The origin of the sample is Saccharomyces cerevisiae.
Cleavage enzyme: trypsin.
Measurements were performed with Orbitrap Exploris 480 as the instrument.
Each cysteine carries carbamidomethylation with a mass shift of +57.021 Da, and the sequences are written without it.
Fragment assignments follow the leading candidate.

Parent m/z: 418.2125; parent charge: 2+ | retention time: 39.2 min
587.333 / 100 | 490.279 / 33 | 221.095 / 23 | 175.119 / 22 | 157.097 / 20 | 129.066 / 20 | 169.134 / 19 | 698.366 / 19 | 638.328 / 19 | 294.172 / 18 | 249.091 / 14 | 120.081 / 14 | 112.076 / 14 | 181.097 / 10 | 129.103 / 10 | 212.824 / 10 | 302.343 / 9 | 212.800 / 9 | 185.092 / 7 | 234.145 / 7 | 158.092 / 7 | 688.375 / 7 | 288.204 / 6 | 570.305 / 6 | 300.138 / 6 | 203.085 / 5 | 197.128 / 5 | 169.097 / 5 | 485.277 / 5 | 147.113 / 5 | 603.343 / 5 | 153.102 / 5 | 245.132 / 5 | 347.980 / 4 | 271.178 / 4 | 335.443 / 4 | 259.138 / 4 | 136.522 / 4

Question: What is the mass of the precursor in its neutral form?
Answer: Taking the proton mass 1.00728 off the m/z and then multiplying by 2 gives 834.410 Da.

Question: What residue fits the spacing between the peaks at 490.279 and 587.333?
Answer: The match is proline (P): gap 97.054, residue mass 97.053.

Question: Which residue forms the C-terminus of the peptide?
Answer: Arginine (R)

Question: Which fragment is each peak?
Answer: 175.12: y1 +R | 288.20: y2 +I | 490.28: y4 +AM | 587.33: y5 +P | 294.17: y5 2+ | 688.38: y6 +T | 249.09: b2 +M[+15.9949]T | 158.09: y1-NH3 | 271.18: y2-NH3 | 570.31: y5-NH3 | 185.09: b2-CH4SO | 221.10: a2 | 169.10: PA internal | 203.09: AM internal | 245.13: MI internal | 300.14: PAM internal

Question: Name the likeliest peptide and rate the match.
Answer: M[+15.9949]TPAMIR (confidence 99%)

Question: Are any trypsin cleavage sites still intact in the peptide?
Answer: None.

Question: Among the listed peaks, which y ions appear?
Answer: y1, y2, y4, y5 and y6.

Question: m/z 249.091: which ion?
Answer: The peak at m/z 249.091 comes from b2, that is, the first 2 residues (MT), charge 1+.